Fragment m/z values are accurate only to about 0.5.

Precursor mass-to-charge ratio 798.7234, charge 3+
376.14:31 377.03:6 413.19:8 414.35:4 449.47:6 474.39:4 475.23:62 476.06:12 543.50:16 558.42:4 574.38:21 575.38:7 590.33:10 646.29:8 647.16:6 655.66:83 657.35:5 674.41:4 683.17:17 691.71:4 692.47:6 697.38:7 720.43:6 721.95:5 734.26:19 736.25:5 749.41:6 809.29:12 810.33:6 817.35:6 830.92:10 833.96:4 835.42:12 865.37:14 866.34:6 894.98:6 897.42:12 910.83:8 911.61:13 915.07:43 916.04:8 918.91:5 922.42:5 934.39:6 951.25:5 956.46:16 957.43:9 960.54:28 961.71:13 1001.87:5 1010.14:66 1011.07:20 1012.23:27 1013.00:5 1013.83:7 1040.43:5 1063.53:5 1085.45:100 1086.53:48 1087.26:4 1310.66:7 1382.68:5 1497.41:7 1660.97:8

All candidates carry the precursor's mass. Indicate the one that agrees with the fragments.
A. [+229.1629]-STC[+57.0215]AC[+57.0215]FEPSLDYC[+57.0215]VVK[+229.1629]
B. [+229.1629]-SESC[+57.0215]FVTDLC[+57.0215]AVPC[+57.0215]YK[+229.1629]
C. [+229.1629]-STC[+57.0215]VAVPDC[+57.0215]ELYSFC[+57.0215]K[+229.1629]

Chosen: A ([+229.1629]-STC[+57.0215]AC[+57.0215]FEPSLDYC[+57.0215]VVK[+229.1629]).

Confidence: 0.99
Marked peaks: 1085.45 b7, 655.66 y9++, 1010.14 b15++, 475.23 y2, 1086.53 b7 iso1, 376.14 y1, 960.54 b14++, 1012.23 y6, 574.38 y3, 734.26 y4, 683.17 b10-H2O++ or b10-NH3++, 956.46 b6, 543.50 b7++, 476.06 y2 iso1, 897.42 y5, 809.29 b5, 830.92 b12++, 957.43 b6 iso1, 646.29 y9-H2O++, 910.83 b13++, 1497.41 b11, 575.38 y3 iso1, 377.03 y1 iso1, 749.41 b11++, 810.33 b5 iso1, 1382.68 b10, 691.71 b10++